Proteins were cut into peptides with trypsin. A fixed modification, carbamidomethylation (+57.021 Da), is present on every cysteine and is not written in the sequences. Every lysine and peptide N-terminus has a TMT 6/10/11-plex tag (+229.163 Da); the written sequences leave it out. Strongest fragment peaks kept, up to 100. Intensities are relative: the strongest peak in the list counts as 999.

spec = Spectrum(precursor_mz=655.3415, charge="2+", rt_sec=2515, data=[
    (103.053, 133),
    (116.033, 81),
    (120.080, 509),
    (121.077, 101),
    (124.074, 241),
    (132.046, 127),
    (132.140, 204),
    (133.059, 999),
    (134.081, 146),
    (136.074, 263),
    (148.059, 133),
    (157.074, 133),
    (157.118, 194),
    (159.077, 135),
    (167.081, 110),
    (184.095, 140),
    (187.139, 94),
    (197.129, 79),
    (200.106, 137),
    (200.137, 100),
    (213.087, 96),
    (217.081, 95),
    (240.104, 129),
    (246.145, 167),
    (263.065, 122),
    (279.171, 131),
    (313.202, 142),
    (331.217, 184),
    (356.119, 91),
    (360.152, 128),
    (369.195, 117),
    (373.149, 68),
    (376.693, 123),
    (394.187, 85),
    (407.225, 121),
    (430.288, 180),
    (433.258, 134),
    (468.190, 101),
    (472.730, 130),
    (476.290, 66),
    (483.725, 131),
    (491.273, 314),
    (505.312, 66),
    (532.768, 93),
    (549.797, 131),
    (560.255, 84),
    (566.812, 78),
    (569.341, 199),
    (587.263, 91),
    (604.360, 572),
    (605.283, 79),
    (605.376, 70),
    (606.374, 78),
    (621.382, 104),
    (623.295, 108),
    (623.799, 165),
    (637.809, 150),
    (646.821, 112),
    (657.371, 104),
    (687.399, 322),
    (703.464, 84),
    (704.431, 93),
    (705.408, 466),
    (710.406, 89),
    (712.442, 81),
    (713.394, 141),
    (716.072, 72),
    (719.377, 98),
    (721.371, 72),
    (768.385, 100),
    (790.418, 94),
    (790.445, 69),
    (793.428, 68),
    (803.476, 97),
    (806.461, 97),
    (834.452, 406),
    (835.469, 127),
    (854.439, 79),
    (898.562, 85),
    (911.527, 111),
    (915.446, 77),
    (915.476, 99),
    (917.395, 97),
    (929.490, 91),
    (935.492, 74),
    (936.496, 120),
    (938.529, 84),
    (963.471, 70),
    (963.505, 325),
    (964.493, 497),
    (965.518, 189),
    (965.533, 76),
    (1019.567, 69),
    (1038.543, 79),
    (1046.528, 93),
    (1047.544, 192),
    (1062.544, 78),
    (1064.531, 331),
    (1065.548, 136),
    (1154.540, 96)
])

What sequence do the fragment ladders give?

Precursor m/z 655.3415, charge 2+, neutral mass 1308.668 Da.

Series: y; read from: C-terminus; start: water plus a proton (19.018):
y1 133.059: +114.041 = N
y2 246.145: +113.086 = L/I
y ion 605.283: +359.138 = an open gap
Spacing between the final y ion and MH+: 704.39 = an open gap

Reading the b ions from the N-terminus, with a proton (1.007) as the start:
b2 491.273: +490.266 = possibly F + N, after taking off the terminal +229.16 (order not shown)
b3 604.360: +113.087 = L/I
b4 705.408: +101.048 = T
b5 834.452: +129.044 = E
b6 963.505: +129.053 = E
The whole peptide (MH+ - H2O) lies 328.16 above the last b ion, matching an open gap

Joining the ladders at b 963.505 and y 246.145: 101.03 = T

These singly charged ions give only part of the sequence: [490.266]LTEETLN. L = Leu or Ile.

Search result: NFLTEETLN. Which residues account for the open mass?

- [TMT6plex]-NF: calculated 490.274, observed 490.266
Total: 1308.676 Da calculated, 1308.668 Da from the precursor.

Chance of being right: 99%
Interpreted peaks: 133.059 (y1); 246.145 (y2); 605.283 (y5); 491.273 (b2); 604.360 (b3); 705.408 (b4); 834.452 (b5); 963.505 (b6); 1064.531 (b7); 116.033 (y1-NH3); 587.263 (y5-H2O); 687.399 (b4-H2O); 1046.528 (b7-H2O); 935.492 (a6); 646.821 (precursor-NH3++); 120.080 (immonium F)